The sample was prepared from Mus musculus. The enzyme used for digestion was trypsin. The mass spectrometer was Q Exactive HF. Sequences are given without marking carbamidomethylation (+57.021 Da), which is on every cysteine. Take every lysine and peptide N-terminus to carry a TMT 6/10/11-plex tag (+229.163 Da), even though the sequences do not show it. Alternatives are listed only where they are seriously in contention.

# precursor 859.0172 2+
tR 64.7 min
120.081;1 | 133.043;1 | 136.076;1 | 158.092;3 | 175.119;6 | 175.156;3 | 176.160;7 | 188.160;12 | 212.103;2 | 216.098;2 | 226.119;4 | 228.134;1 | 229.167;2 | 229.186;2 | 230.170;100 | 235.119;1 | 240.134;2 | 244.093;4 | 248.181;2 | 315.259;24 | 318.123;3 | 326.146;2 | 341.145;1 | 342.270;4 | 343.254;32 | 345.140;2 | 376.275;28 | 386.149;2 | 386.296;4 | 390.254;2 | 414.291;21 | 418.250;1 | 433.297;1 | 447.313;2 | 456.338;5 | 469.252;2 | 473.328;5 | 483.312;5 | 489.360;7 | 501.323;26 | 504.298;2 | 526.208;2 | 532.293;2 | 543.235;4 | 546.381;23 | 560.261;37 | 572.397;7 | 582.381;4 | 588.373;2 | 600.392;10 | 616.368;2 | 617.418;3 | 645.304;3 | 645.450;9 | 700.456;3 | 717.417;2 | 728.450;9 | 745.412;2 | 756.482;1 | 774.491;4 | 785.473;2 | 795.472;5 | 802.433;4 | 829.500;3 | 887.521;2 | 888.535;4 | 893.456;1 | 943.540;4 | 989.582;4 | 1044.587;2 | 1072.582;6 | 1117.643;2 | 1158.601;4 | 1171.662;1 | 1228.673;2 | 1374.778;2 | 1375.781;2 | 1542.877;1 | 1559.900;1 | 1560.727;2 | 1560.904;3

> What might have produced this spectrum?
IASVQTNEVGLK (secure)

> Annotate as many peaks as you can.
230.170 tag ion, 343.254 b1, 376.275 y1, 501.323 b3, 315.259 a1, 546.381 y3, 414.291 b2, 600.392 b4, 645.450 y4, 728.450 b5, 489.360 y2, 572.397 a4, 1072.582 b8, 483.312 b3-H2O, 473.328 a3, 774.491 y5, 582.381 b4-H2O, 244.093 internal NE, 989.582 y7, 386.296 a2, 943.540 b7, 888.535 y6, 829.500 b6, 700.456 a5, 1044.587 a8, 1375.781 y11 iso1, 216.098 internal TN, 1374.778 y11, 1228.673 b10, 345.140 internal TNE, 1117.643 y8, 228.134 internal VQ, 756.482 y5-H2O

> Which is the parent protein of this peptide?
Carbamoyl-phosphate synthase [ammonia], mitochondrial (Cps1, Q8C196), residues 466 to 477.

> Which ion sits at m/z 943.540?
That's b7 at m/z 943.540, in other words the first 7 residues (IASVQTN), charge 1+.